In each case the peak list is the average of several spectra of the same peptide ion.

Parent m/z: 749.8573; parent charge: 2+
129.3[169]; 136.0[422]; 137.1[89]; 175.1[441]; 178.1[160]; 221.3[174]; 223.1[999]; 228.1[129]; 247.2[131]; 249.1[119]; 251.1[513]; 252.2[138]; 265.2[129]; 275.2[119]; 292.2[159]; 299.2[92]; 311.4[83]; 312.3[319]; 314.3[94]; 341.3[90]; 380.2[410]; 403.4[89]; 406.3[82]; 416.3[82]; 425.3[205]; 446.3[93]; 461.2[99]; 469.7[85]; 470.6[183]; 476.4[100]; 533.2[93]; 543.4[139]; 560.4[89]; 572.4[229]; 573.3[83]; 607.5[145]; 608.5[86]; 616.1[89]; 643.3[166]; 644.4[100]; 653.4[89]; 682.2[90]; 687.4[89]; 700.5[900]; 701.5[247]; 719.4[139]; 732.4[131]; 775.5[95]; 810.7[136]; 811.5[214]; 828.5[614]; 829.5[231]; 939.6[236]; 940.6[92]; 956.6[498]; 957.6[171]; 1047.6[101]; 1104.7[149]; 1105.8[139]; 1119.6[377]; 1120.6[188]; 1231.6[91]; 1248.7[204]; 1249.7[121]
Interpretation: SYEYQQGAFIHR (0.99)
Modified residues: none | Monoisotopic mass: 1497.7001 Da | Matched intensity: 63% | Order not shown by the fragments: S1-Y2, G7-A8
Matched peaks: 223.1 -> a2, 700.5 -> y6, 828.5 -> y7, 251.1 -> b2, 956.6 -> y8, 175.1 -> y1, 136.0 -> immonium Y, 380.2 -> b3, 1119.6 -> y9, 312.3 -> y2, 701.5 -> y6 iso1, 829.5 -> y7 iso1, 572.4 -> y4, 811.5 -> y7-NH3, 425.3 -> y3, 1248.7 -> y10, 1120.6 -> y9 iso1, 957.6 -> y8 iso1, 643.3 -> y5 or a5, 543.4 -> b4, 1249.7 -> y10 iso1, 1231.6 -> y10-NH3, 560.4 -> y9 2+, 573.3 -> y4 iso1

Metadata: Sample source (organism): Zea mays. Spectra were acquired by HCD fragmentation. Fragment tolerance: 0.5 m/z.